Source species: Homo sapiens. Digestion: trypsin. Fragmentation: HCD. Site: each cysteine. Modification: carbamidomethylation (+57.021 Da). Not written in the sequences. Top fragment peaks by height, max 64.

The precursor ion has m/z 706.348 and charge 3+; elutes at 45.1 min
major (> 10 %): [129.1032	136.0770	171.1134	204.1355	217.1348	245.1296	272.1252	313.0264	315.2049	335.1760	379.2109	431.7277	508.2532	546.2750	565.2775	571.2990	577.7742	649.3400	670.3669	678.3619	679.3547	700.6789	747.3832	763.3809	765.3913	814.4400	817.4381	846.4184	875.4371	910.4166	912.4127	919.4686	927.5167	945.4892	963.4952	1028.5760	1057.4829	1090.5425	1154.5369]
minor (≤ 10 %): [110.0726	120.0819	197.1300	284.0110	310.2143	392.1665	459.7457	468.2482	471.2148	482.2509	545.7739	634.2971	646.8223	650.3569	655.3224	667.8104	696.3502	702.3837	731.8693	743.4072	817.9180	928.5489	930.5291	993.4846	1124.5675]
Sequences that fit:
* LGAHEGLSPTPFM[Oxidation]NSNLMGK (prob. 99%)
Modified residues: oxidation on M13 | Elemental formula: C91H145N25O29S2 | Matched intensity: 66% | Source protein: Transcription factor 12 (TCF12, Q99081) | Position in protein: 91-110 | Measured neutral mass: 2116.022 Da | Order taken from the database: L1-G2, A3-H4, S15-L17, G19-K20
Annotated peaks:
* 110.07 = Imm-H
* 120.08 = Imm-F
* 129.10 = y1-H2O
* 171.11 = b2
* 204.14 = y2
* 217.13 = int PF-CO
* 245.13 = int PF
* 335.18 = y3
* 379.21 = b4
* 392.17 = int PFM[Oxidation]
* 431.73 = b9^2
* 482.25 = b10^2
* 508.25 = b5
* 545.77 = y10-CH4SO^2
* 565.28 = b6
* 577.77 = y10^2
* 649.34 = y6
* 667.81 = y12-H2O^2
* 678.36 = b7
* 700.68 = precursor-NH3^3
* 747.38 = b8-H2O
* 763.38 = y7
* 765.39 = b8
* 846.42 = y8-CH4SO
* 910.42 = y8
* 945.49 = b10-H2O
* 963.50 = b10
* 993.48 = y9-CH4SO
* 1057.48 = y9
* 1090.54 = y10-CH4SO
* 1154.54 = y10